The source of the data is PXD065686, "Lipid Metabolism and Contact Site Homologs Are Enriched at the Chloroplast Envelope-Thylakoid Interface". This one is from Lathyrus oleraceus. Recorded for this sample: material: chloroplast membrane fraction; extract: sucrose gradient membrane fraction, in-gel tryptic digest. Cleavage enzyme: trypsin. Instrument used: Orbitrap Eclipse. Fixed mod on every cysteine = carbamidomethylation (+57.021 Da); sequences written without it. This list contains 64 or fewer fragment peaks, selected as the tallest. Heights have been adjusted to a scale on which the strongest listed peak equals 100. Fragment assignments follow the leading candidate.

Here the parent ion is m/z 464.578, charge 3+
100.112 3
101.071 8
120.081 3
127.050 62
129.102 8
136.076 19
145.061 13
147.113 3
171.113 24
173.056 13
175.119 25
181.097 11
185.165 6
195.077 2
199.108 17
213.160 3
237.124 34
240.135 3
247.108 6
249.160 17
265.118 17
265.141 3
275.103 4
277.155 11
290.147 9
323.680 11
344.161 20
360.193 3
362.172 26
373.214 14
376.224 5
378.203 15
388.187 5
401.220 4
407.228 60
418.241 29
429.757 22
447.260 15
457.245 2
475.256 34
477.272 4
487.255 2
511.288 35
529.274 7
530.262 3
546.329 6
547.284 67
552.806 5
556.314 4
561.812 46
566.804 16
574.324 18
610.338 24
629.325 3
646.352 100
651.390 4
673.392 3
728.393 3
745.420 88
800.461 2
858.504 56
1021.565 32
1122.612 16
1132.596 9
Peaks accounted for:
y1: 175.119
y2: 290.147
y3: 418.241
y4: 547.284
y5: 646.352
y5^2: 323.680
y6: 745.420
y6^2: 373.214
y7: 858.504
y7^2: 429.757
y8: 1021.565
y8^2: 511.288
y9: 1122.612
y9^2: 561.812
y10^2: 610.338
y10^3: 407.228
b2: 173.056
y4-H2O: 529.274
y4-NH3: 530.262
y4-H2O^2: 265.141
y5-NH3: 629.325
y6-NH3: 728.393
y9-H2O^2: 552.806
a2: 145.061
internal PT-CO: 171.113
internal PT-H2O: 181.097
internal LV-CO: 185.165
internal PT: 199.108
internal LV: 213.160
internal TY-CO: 237.124
internal TY-H2O: 247.108
internal YL-CO: 249.160
internal TY: 265.118
internal YL: 277.155
internal PTY-H2O: 344.161
internal TYL-H2O: 360.193
internal PTY: 362.172
internal YLV: 376.224
internal TYL: 378.203
internal PTYL: 475.256
internal TYLV: 477.272
internal PTYLV: 574.324
internal PTYLVV: 673.392
imm Y: 136.076
Leading candidate: GDPTYLVVEKDR
Match confidence: 99%
Modifications: none
Share of listed intensity explained: 86%
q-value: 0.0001